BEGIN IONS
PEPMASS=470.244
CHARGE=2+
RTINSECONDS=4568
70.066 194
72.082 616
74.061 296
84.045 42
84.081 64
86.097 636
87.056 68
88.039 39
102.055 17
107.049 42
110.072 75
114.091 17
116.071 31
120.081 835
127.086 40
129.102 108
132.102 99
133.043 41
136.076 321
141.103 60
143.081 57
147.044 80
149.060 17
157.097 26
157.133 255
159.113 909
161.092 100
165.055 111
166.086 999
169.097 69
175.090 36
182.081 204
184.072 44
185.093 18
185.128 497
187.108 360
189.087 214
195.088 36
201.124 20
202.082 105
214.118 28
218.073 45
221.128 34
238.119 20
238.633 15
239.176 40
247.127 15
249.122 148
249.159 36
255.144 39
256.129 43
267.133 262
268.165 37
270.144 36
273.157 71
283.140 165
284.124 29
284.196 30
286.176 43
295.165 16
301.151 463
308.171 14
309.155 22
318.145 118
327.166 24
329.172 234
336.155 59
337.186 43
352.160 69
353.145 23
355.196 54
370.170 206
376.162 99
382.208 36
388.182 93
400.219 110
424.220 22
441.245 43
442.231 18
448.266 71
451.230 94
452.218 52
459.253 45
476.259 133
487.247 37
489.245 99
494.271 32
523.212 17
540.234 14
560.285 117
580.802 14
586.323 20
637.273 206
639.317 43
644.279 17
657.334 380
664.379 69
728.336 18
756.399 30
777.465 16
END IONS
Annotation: imm V (72.082), imm T (74.061), imm N (87.056), imm F (120.081), a2 (159.113), internal ST-CO (161.092), y1 (166.086), b2-H2O (169.097), internal NS-H2O (184.072), b2 (187.108), internal ST (189.087), internal NS (202.082), internal VN (214.118), y2-H2O (249.122), y2 (267.133), internal SVV-H2O (268.165), a3 (273.157), b3-H2O (283.140), b3-NH3 (284.124), internal SVV (286.176), b3 (301.151), y3-H2O (336.155), b4-H2O (370.170), b4 (388.182), internal VNSV (400.219), a5 (459.253), b5 (487.247), b6 (586.323)
Leading candidate: SVNSVVSTF
Probability correct: 0.99
PTMs: none; Monoisotopic mass: 938.4709 Da; Share of listed intensity explained: 53%; Bonds covered: 7 of 8; From protein: WD repeat-containing protein 1 (WDR1, O75083); Observed mass: 938.473 Da

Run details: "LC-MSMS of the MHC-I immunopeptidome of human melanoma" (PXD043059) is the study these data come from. The biological material was derived from Homo sapiens. Sample details: extract: MHC class I immunoprecipitated peptides. The peptides were measured without protease digestion. Instrument for these spectra: orbitrap.